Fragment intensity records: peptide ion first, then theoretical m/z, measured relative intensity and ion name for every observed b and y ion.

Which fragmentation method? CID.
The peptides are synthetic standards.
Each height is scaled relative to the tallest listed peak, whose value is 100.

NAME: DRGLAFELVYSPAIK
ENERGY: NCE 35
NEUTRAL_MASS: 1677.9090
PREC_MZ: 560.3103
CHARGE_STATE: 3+
#mass/charge Abundance ion
339.69 2 y6^2+
389.23 10 y7^2+
395.20 5 b7^2+
428.29 11 y4
445.77 9 y8^2+
451.74 49 b8^2+
501.27 65 b9^2+
510.29 1 y9^2+
513.28 1 b5
515.32 21 y5
582.81 11 b10^2+
583.83 14 y10^2+
626.32 10 b11^2+
660.35 4 b6
678.38 100 y6
710.37 1 b13^2+
766.91 24 b14^2+
777.45 18 y7
789.39 13 b7
890.53 3 y8
902.47 22 b8
1001.54 3 b9
$$$$

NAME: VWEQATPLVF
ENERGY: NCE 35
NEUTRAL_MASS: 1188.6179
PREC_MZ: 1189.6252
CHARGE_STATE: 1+
#mass/charge Abundance ion
415.20 1 b3
475.29 11 y4
543.26 2 b4
576.34 6 y5
614.29 5 b5
715.34 27 b6
775.43 3 y7
904.48 2 y8
925.48 17 b8
1024.55 100 b9
$$$$

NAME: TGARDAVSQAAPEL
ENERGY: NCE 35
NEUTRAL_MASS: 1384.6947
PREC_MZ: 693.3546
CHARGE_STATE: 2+
#mass/charge Abundance ion
358.20 50 y3
429.23 9 y4
479.24 1 b10^2+
500.27 3 y5
514.76 3 b11^2+
563.29 3 b12^2+
572.28 2 b6
578.80 1 y11^2+
628.33 12 y6
671.35 15 b7
715.36 6 y7
758.38 2 b8
886.44 6 b9
957.47 14 b10
1028.51 100 b11
$$$$

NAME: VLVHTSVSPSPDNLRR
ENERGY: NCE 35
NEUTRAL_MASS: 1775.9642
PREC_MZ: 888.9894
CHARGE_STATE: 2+
#mass/charge Abundance ion
444.30 2 y3
449.29 13 b4
550.33 16 b5
558.35 74 y4
610.32 2 b12^2+
614.33 6 y11^2+
637.37 10 b6
664.85 13 y12^2+
667.34 5 b13^2+
673.37 3 y5
733.38 23 y13^2+
736.44 20 b7
770.43 6 y6
782.91 10 y14^2+
801.93 9 b15^2+
823.47 29 b8
839.46 6 y15^2+
857.46 21 y7
920.52 3 b9
954.51 17 y8
1007.55 12 b10
1041.54 13 y9
1140.61 6 y10
1219.63 100 b12
1227.64 6 y11
1328.69 7 y12
1333.67 2 b13
1446.76 2 b14
1602.86 36 b15
$$$$

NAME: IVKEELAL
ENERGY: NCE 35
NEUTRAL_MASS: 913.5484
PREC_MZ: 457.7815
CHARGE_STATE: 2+
#mass/charge Abundance ion
132.10 5 y1
203.14 12 y2
213.16 27 b2
316.22 3 y3
341.25 2 b3
356.72 2 b6^2+
392.23 39 b7^2+
401.24 6 y7^2+
445.27 2 y4
470.30 2 b4
574.31 4 y5
599.34 6 b5
702.40 100 y6
712.42 23 b6
783.46 54 b7
801.47 10 y7
$$$$

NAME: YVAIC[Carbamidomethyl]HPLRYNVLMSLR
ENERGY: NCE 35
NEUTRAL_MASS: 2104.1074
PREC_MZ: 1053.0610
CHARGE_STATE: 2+
#mass/charge Abundance ion
334.18 13 b3
375.24 13 y3
506.28 16 y4
576.32 5 y9^2+
607.29 11 b5
619.36 21 y5
632.86 11 y10^2+
637.33 24 b10^2+
681.39 8 y11^2+
694.35 95 b11^2+
718.43 18 y6
744.35 79 b6
749.92 74 y12^2+
800.43 55 b13^2+
829.93 26 y13^2+
832.47 29 y7
865.95 5 b14^2+
886.48 16 y14^2+
909.46 79 b15^2+
922.00 42 y15^2+
954.49 18 b8
966.01 18 b16^2+
971.53 11 y16^2+
995.53 71 y8
1110.59 18 b9
1151.64 8 y9
1264.72 13 y10
1273.65 8 b10
1361.77 24 y11
1387.69 21 b11
1486.76 29 b12
1498.83 8 y12
1599.85 42 b13
1730.89 26 b14
1842.98 5 y15
1931.00 100 b16
$$$$

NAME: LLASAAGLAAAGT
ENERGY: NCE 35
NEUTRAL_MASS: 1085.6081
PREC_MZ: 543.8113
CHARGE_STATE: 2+
#mass/charge Abundance ion
177.09 7 y2
227.18 33 b2
248.12 11 y3
298.21 16 b3
319.16 18 y4
385.24 21 b4
390.20 79 y5
456.28 57 b5
503.28 59 y6
527.32 64 b6
560.30 34 y7
584.34 13 b7
631.34 44 y8
697.42 100 b8
702.38 18 y9
768.46 43 b9
789.41 11 y10
839.50 38 b10
860.45 11 y11
910.54 34 b11
967.56 15 b12
973.53 10 y12
$$$$

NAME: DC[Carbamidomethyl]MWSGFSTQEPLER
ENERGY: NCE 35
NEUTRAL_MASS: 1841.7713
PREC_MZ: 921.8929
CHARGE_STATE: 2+
#mass/charge Abundance ion
276.06 5 b2
304.16 2 y2
407.11 13 b3
417.25 1 y3
514.30 100 y4
593.18 20 b4
625.80 7 y11^2+
643.34 65 y5
680.22 22 b5
718.84 10 y12^2+
737.24 10 b6
771.40 19 y6
784.36 26 y13^2+
864.38 6 y14^2+
872.45 30 y7
884.31 59 b7
959.48 86 y8
971.34 14 b8
1072.39 8 b9
1106.55 20 y9
1163.57 47 y10
1200.44 31 b10
1250.60 74 y11
1329.49 71 b11
1426.54 1 b12
1436.68 22 y12
1539.62 5 b13
1567.72 3 y13
1668.67 13 b14
$$$$

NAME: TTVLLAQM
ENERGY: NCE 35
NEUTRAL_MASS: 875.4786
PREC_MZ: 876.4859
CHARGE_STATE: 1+
#mass/charge Abundance ion
278.12 3 y2
349.15 1 y3
415.26 5 b4
462.24 8 y4
528.34 20 b5
575.32 11 y5
599.38 44 b6
674.39 7 y6
727.43 100 b7
$$$$

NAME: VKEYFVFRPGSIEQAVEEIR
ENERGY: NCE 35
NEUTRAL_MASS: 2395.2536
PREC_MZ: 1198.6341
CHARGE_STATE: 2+
#mass/charge Abundance ion
357.21 1 b3
417.25 8 y3
546.29 3 y4
612.33 2 b10^2+
645.36 3 y5
667.34 5 b5
712.39 1 b12^2+
716.39 4 y6
742.40 2 y13^2+
766.41 7 b6
815.93 4 y14^2+
840.94 1 b14^2+
844.45 27 y7
865.47 3 y15^2+
876.46 5 b15^2+
913.48 5 b7
925.99 4 b16^2+
939.00 6 y16^2+
973.49 6 y8
990.51 6 b17^2+
1020.53 100 y17^2+
1055.04 6 b18^2+
1069.58 34 b8
1085.05 8 y18^2+
1086.58 7 y9
1111.58 9 b19^2+
1149.10 9 y19^2+
1166.64 19 b9
1173.61 9 y10
1223.66 2 b10
1230.63 6 y11
1310.69 8 b11
1327.69 82 y12
1423.77 9 b12
1483.79 2 y13
1552.82 29 b13
1630.85 1 y14
1680.87 4 b14
1751.91 2 b15
1850.98 6 b16
1980.02 12 b17
$$$$

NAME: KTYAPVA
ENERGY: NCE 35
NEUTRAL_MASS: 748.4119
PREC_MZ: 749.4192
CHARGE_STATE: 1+
#mass/charge Abundance ion
230.15 5 b2
286.18 36 y3
357.21 20 y4
393.21 2 b3
464.25 100 b4
520.28 6 y5
561.30 6 b5
621.32 4 y6
660.37 54 b6
$$$$

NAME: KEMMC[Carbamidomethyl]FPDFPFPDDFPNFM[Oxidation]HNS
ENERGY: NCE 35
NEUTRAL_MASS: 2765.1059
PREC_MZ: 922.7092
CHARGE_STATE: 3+
#mass/charge Abundance ion
357.15 2 y3
431.68 9 y7^2+
504.19 5 y4
505.21 5 y8^2+
520.23 4 b4
562.73 1 y9^2+
593.74 4 b9^2+
642.27 11 b10^2+
651.26 6 y5
668.77 100 y11^2+
680.26 8 b5
715.80 10 b11^2+
742.30 5 y12^2+
764.33 16 b12^2+
765.30 10 y6
790.83 73 y13^2+
821.84 17 b13^2+
827.32 39 b6
862.35 51 y7
864.36 28 y14^2+
879.35 13 b14^2+
952.89 15 b15^2+
970.40 58 y16^2+
1001.41 2 b16^2+
1009.42 16 y8
1039.40 14 b8
1043.94 16 y17^2+
1058.44 5 b17^2+
1124.45 12 y9
1131.97 4 b18^2+
1186.47 40 b9
1189.47 6 y19^2+
1205.49 2 b19^2+
1239.47 6 y10
1254.99 2 y20^2+
1274.02 3 b20^2+
1283.53 2 b10
1319.51 5 y21^2+
1336.53 42 y11
1430.59 38 b11
1483.59 4 y12
1580.65 2 y13
1642.67 6 b13
1904.77 2 b15
$$$$

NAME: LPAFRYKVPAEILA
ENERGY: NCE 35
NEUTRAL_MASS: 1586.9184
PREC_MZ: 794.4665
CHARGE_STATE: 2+
#mass/charge Abundance ion
516.30 1 y5
572.34 2 b10^2+
580.35 4 y10^2+
585.35 4 b5
613.36 26 y6
636.86 31 b11^2+
689.40 1 y12^2+
693.40 92 b12^2+
712.42 7 y7
737.92 6 y13^2+
748.41 4 b6
749.94 100 b13^2+
840.52 1 y8
876.51 14 b7
975.58 71 b8
1003.58 2 y9
1072.63 1 b9
1143.67 3 b10
1159.68 2 y10
1272.71 4 b11
1306.75 1 y11
1385.79 1 b12
$$$$

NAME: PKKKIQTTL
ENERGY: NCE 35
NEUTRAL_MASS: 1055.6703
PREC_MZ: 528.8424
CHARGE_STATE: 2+
#mass/charge Abundance ion
226.15 25 b2
233.15 8 y2
241.68 6 b4^2+
298.22 1 b5^2+
334.20 4 y3
354.25 11 b3
412.77 14 b7^2+
462.26 18 y4
463.30 100 b8^2+
480.32 23 y8^2+
482.34 7 b4
575.34 4 y5
595.43 15 b5
703.43 21 y6
723.49 18 b6
824.54 9 b7
831.53 63 y7
925.58 1 b8
959.62 3 y8
$$$$